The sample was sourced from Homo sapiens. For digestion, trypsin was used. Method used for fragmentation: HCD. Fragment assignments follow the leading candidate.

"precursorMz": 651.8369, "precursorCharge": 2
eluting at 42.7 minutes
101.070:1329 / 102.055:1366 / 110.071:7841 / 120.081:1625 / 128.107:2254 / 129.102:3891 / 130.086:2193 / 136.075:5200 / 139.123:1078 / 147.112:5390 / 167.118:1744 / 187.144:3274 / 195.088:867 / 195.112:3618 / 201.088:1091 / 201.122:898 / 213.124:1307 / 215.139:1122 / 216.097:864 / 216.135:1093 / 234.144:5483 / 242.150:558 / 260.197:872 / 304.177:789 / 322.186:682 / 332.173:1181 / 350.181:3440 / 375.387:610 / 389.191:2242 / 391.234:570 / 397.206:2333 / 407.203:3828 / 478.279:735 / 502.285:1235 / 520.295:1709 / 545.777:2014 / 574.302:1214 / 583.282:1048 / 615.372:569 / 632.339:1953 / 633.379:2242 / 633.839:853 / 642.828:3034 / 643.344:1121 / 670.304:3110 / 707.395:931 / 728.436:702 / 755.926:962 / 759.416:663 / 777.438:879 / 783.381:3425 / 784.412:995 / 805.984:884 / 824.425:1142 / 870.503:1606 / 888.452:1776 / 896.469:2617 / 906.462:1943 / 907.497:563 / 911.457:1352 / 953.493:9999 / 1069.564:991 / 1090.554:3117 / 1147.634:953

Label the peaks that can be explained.
147.112 y(1) +K | 234.144 y(2) +S | 397.206 y(3) +Y | 583.282 y(5) +GE | 670.304 y(6) +S | 783.381 y(7) +L | 896.469 y(8) +L | 953.493 y(9) +G | 1090.554 y(10) +H | 545.777 y(10)^2+ | 574.302 y(11)^2+ +G | 213.124 b(2) +(+42.01)-LG | 350.181 b(3) +H | 407.203 b(4) +G | 520.295 b(5) +L | 633.379 b(6) +L | 777.438 b(8) +SG | 906.462 b(9) +E | 129.102 y(1)-H2O | 130.086 y(1)-NH3 | 216.135 y(2)-H2O | 195.112 b(2)-H2O | 332.173 b(3)-H2O | 389.191 b(4)-H2O | 502.285 b(5)-H2O | 615.372 b(6)-H2O | 759.416 b(8)-H2O | 888.452 b(9)-H2O | 128.107 a(1) | 322.186 a(3) | 642.828 precursor-H2O^2+ | 195.088 internal GH | 201.122 internal LS | 102.055 E immonium | 110.071 H immonium | 136.075 Y immonium

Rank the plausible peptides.
(+42.01)-LGHGLLSGEYSK
Posterior probability: 0.99